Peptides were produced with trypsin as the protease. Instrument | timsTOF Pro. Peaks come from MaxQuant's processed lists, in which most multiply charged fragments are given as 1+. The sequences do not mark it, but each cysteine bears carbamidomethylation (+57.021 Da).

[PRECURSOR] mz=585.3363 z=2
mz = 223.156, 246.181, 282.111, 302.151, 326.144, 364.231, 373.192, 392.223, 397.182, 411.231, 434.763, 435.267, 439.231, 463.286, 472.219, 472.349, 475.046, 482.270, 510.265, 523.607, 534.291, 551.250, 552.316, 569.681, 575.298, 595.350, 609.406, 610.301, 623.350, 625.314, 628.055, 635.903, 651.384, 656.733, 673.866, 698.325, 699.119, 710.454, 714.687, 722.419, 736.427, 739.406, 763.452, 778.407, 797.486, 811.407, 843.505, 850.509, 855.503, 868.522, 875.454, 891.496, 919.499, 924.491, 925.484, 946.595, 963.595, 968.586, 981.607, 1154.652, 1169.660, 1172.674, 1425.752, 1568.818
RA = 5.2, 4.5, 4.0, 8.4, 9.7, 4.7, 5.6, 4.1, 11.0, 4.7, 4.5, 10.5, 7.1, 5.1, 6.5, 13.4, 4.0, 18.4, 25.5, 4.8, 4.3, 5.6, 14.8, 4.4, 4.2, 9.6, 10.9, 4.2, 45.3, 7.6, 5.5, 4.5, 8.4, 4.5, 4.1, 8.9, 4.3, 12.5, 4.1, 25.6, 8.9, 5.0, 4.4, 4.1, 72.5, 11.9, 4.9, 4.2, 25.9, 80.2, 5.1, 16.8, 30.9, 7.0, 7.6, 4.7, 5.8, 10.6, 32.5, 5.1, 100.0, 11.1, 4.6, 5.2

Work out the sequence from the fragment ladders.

The precursor's neutral mass is 1168.658 Da, given m/z 585.3363 and charge 2+.

y ladder (C-terminus first), start = water + proton (19.018):
y2 246.181: +227.163 = tentatively K + V, order unknown
y4 472.349: +226.168 = perhaps L/I + L/I
y5 609.406: +137.057 = H
y6 710.454: +101.048 = T
y7 797.486: +87.032 = S
y8 868.522: +71.036 = A
y9 981.607: +113.085 = L/I
Step from the last y ion to MH+: 188.06 = tentatively G + M, order unknown

From a start of one proton (1.007), the b ions read from the N-terminal end:
b 302.151: +301.144 = a gap that this step does not resolve
b 373.192: +71.041 = A
b 698.325: +325.133 = a gap that this step does not resolve
b 811.407: +113.082 = L/I
b 924.491: +113.084 = L/I
How far from the last b ion to MH+ minus water? 227.16 = tentatively K + V, order unknown

Combined: <gap 188.06>LASTHLL<gap 227.163>. These steps give only the mass of each gap. L = Leu or Ile.

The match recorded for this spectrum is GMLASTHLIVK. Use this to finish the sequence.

188.06: GM, 188.062 by calculation
227.163: VK, 227.163 by calculation
Whole peptide: calculated 1168.664 Da, measured 1168.658.

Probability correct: 99%
Fragment ions:
246.181,y2
302.151,b3
326.144,int STH
364.231,int HLI
373.192,b4
397.182,int ASTH
434.763,y8^2
439.231,int STHL
472.349,y4
609.406,y5
698.325,b7
710.454,y6
797.486,y7
811.407,b8
850.509,y8-18
868.522,y8
924.491,b9
963.595,y9-18
981.607,y9
1169.660,precursor